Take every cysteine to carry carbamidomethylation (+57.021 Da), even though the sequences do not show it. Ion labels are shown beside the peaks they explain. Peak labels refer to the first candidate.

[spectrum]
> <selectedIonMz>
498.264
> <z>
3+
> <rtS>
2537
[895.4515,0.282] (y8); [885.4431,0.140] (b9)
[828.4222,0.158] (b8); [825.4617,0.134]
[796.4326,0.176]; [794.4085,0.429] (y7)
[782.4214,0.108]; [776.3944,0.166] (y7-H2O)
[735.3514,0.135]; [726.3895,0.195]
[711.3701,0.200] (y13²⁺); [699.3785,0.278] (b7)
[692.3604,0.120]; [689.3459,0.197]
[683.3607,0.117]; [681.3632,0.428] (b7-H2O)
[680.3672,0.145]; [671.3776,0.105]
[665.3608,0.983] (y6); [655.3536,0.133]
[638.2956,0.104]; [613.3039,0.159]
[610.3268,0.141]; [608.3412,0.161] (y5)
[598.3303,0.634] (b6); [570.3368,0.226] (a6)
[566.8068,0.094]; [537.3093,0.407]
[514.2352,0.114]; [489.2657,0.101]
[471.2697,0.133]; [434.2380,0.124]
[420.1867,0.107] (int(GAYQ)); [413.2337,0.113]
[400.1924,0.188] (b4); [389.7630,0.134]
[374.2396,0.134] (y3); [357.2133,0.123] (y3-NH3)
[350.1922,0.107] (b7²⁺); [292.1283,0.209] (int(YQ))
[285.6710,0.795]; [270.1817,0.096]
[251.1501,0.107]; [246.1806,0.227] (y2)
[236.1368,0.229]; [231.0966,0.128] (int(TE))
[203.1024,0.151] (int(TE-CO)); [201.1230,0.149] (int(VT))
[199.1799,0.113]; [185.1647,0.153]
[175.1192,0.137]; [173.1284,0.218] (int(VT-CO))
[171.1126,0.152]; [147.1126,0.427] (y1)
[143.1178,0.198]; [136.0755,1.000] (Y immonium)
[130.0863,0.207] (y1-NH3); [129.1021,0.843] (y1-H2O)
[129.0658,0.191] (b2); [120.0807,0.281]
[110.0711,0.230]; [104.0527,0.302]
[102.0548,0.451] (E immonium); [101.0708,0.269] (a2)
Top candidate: AGDRVVTEGAYQVK
Confidence: 99%
Modified residues: none; Formula: C64H105N19O22; Calculated mass: 1491.7682 Da; Stretches of unproven order: D3-R4, A10-Y11

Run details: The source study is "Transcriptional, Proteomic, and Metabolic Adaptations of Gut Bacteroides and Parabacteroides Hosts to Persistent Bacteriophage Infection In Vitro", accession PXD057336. Proteins were cut into peptides with trypsin. MS instrument: Orbitrap Exploris 480 | fragmentation: HCD.